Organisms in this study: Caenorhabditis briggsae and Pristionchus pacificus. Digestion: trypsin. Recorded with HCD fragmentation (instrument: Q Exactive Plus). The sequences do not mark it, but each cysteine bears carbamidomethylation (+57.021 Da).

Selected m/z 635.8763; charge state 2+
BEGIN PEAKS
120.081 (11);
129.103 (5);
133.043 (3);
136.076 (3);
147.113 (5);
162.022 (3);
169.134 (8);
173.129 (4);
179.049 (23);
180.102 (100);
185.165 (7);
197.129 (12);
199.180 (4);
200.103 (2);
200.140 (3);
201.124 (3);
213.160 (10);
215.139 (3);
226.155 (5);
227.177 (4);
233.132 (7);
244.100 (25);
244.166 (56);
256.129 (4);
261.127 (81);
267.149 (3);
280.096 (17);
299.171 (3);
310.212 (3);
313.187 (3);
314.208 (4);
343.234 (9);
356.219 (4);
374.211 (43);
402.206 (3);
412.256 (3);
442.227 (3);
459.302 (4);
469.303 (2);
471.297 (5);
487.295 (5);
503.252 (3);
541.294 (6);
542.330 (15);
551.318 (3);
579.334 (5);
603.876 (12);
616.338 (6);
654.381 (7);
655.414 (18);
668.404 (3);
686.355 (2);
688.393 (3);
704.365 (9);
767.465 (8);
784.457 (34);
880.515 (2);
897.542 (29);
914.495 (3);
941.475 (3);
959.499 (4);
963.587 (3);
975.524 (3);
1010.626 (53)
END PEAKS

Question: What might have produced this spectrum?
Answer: LM(ox)LLEIAQVPK (prob. 0.99)

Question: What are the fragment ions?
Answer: y1 +K = 147.113; y2 +P = 244.166; y3 +V = 343.234; y4 +Q = 471.297; y5 +A = 542.330; y6 +I = 655.414; y7 +E = 784.457; y8 +L = 897.542; y9 +L = 1010.626; y10++ +M(ox) = 579.334; b2 +LM(ox) = 261.127; b3 +L = 374.211; b4 +L = 487.295; b5 +E = 616.338; y1-H2O = 129.103; y2-H2O = 226.155; y8-NH3 = 880.515; b2-CH4SO = 197.129; b3-CH4SO = 310.212; b9-CH4SO = 963.587; a2 = 233.132; a4 = 459.302; parent-CH4SO++ = 603.876; int(LL-CO) = 199.180; int(AQ) = 200.103; int(LL) = 227.177; int(AQV) = 299.171; int(IAQ) = 313.187; int(LLE) = 356.219; int(IAQV) = 412.256; int(EIAQ) = 442.227; int(LLEI) = 469.303; int(M(ox)LLE) = 503.252

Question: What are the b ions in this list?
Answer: b2, b3, b4 and b5.

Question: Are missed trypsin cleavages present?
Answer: Zero.

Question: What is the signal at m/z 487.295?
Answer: The ion at m/z 487.295 is b4, corresponding to the first 4 residues (LMLL), charge 1+.

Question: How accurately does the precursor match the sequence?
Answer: Calc. m/z 635.8756, error +1.1 ppm.